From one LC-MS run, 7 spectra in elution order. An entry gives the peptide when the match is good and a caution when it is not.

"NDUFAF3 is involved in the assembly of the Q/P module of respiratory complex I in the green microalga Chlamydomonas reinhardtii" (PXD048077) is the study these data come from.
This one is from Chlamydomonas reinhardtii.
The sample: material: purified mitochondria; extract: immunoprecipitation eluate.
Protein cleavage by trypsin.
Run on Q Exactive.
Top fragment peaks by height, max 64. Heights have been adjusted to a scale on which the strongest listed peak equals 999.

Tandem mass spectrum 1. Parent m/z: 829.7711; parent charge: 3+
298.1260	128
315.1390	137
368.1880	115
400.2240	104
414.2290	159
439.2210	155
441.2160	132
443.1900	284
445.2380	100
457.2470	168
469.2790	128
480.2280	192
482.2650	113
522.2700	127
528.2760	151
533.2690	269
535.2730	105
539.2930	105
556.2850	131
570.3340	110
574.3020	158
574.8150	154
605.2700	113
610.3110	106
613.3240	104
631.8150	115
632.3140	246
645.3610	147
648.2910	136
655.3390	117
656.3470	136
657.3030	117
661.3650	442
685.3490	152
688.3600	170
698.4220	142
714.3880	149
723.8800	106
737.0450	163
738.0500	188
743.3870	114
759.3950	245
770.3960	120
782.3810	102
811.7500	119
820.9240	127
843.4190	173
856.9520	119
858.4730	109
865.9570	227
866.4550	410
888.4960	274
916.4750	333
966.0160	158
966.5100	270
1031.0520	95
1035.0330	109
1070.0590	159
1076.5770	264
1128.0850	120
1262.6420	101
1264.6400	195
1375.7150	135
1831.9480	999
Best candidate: not identified

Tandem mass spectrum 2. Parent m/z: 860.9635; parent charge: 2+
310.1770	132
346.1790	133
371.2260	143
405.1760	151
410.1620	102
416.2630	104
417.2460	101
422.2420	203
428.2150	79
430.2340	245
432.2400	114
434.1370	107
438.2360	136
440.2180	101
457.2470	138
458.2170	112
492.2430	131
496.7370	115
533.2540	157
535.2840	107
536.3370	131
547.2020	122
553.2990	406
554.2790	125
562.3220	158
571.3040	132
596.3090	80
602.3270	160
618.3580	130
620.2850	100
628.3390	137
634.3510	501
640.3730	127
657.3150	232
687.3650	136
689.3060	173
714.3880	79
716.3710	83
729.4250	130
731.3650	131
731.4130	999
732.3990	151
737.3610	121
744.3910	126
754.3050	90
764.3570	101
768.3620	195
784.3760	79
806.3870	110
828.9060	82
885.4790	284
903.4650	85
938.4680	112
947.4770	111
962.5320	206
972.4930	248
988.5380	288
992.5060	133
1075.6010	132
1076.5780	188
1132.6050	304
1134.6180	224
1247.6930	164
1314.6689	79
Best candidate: LSSSTLGSSGLPPVQYK
Certainty: 0.90
Formula: C76H125N19O26; Monoisotopic mass: 1719.9043 Da; Intensity explained: 30%; From protein: Uncharacterized protein (CHLRE_11g467582v5, A0A2K3D7C7)
Annotated peaks: y2 = 310.1770 | int(PPVQ) = 422.2420 | y3 = 438.2360 | b6-H2O = 571.3040 | b7-H2O = 628.3390 | y5 = 634.3510 | y6-NH3 = 714.3880 | y6 = 731.4130 | b11-H2O = 972.4930 | y9 = 988.5380 | y11 = 1132.6050

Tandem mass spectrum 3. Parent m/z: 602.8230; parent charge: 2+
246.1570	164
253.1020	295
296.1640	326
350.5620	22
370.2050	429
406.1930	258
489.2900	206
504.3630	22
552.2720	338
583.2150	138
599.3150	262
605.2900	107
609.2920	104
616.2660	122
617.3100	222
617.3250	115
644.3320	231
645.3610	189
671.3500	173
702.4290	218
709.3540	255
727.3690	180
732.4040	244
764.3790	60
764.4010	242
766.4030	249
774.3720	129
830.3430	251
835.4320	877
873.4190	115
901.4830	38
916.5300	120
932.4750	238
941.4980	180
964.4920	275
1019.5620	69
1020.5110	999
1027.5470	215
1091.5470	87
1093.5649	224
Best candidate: LAGGAAFEELAR
Certainty: 0.90
Formula: C53H85N15O17; Monoisotopic mass: 1203.6248 Da; Intensity explained: 35%; From protein: Peptidyl-prolyl cis-trans isomerase (CHLRE_07g350400v5, A0A2K3DL91)
Annotated peaks: y2 = 246.1570 | b5 = 370.2050 | y5-H2O = 599.3150 | y5 = 617.3250 | y6 = 764.4010 | y7 = 835.4320 | y10 = 1020.5110 | y11 = 1091.5470

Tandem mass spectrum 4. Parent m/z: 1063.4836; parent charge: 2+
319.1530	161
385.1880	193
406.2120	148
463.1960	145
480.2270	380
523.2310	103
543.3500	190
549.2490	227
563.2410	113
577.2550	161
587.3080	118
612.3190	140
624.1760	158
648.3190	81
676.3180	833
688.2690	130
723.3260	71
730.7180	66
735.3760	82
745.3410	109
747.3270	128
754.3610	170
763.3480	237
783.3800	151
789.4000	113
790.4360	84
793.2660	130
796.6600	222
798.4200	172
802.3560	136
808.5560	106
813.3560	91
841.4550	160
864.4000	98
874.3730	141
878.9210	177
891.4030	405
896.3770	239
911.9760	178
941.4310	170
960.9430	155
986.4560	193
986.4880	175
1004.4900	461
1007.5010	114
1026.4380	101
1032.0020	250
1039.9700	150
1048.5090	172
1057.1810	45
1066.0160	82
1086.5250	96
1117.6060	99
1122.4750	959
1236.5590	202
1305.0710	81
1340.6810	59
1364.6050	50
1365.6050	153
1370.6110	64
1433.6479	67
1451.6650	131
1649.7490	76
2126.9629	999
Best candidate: GMALGM[Oxidation]VSQLPEEDATSMSR
Certainty: 0.65
Runners-up: GM[Oxidation]ALGMVSQLPEEDATSMSR (confidence 0.25)
Positional isomers that this scan does not fully resolve.
From protein: AAA+ ATPase domain-containing protein (CHLRE_13g568400v5, A0A2K3CZG9)
Annotated peaks under the best match: y4-NH3 = 463.1960 | y4 = 480.2270 | a6 = 549.2490 | b6 = 577.2550 | b7-CH4SO = 612.3190 | a7 = 648.3190 | b7 = 676.3180 | b8-H2O = 745.3410 | b8 = 763.3480 | b9-NH3 = 874.3730 | b9 = 891.4030 | y8 = 896.3770 | y18-NH3²⁺ = 960.9430 | b10-H2O = 986.4880 | b10 = 1004.4900 | y10 = 1122.4750

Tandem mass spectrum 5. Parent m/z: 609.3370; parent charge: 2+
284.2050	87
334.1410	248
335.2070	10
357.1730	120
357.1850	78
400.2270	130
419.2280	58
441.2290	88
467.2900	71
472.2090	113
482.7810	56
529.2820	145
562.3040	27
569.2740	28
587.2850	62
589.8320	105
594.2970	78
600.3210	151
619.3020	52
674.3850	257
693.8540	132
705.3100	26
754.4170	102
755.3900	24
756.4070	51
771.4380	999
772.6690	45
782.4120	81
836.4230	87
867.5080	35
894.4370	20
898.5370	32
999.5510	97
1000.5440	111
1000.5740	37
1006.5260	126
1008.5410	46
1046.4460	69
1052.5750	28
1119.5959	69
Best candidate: FADLPSELVAR
Certainty: 0.60
Annotated peaks: b3 = 334.1410 | precursor-H2O²⁺ = 600.3210 | y6 = 674.3850 | y7-NH3 = 754.4170 | y7 = 771.4380 | y8-NH3 = 867.5080 | y9 = 999.5510 | y10-H2O = 1052.5750

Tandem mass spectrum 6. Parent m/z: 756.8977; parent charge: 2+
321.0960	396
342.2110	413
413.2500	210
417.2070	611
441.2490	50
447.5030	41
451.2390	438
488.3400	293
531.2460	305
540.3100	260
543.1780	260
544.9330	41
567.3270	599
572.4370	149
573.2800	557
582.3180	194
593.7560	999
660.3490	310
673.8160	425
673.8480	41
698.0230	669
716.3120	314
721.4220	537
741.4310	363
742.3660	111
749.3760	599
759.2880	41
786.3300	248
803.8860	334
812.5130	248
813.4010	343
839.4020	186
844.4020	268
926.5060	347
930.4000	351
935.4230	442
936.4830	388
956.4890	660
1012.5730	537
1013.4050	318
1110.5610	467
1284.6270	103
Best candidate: AGIQAVDPTTGVSSPL
Certainty: 0.70
Annotated peaks: b5 = 441.2490 | b6 = 540.3100 | y7 = 660.3490 | b10-H2O = 936.4830 | b12 = 1110.5610 | b14 = 1284.6270

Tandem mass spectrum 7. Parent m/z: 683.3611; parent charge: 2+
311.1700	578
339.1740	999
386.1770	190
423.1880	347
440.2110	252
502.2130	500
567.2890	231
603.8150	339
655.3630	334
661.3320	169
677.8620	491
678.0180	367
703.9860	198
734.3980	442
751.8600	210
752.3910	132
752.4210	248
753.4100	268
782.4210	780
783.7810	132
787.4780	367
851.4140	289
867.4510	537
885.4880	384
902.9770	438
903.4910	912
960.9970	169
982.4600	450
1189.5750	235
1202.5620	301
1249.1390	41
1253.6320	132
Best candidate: not identified